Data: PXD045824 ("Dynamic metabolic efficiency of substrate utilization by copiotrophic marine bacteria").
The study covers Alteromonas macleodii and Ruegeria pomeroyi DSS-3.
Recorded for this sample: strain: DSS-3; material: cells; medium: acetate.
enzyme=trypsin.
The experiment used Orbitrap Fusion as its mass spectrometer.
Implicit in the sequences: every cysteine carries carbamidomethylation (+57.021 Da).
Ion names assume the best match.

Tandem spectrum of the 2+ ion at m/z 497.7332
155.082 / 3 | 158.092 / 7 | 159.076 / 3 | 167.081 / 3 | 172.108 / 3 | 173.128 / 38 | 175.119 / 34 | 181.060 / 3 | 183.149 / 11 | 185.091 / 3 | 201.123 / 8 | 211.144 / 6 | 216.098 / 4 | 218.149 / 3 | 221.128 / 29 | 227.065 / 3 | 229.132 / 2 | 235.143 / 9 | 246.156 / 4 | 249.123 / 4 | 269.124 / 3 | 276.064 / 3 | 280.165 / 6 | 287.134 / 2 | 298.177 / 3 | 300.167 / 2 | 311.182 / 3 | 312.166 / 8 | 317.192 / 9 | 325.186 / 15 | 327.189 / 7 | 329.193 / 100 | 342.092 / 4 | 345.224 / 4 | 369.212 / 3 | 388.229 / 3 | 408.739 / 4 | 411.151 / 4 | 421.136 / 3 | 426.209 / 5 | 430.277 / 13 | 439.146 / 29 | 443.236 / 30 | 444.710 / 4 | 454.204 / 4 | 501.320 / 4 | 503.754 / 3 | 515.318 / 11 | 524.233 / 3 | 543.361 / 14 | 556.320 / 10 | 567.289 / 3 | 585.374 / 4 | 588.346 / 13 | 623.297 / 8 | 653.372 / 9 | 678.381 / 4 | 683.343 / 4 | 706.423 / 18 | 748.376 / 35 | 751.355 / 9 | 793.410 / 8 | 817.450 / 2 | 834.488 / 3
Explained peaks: internal PG (155.082), y1-NH3 (158.092), y1 (175.119), internal PL-CO (183.149), internal PL (211.144), b2 (227.065), internal NPG (269.124), y3-H2O (311.182), y3-NH3 (312.166), internal PLN (325.186), y6++ (327.189), y3 (329.193), b3 (342.092), a4 (411.151), b4-H2O (421.136), y4-NH3 (426.209), b4 (439.146), y4 (443.236), y5 (556.320), y6 (653.372)
Ranked matches:
* [-17.0265]-QDDPLNPGR (confidence 99%)
Modifications: cyclisation to pyroglutamate on the N-terminus | Molecular formula: C41H63N13O16 | Share of listed intensity explained: 48% | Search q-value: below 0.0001 | Protein match: Uncharacterized protein (SPO2231, Q5LR98) | Protein positions: 143-151 | Protein's organism: Ruegeria pomeroyi | Stretches of unproven order: Q1-D2, P7-G8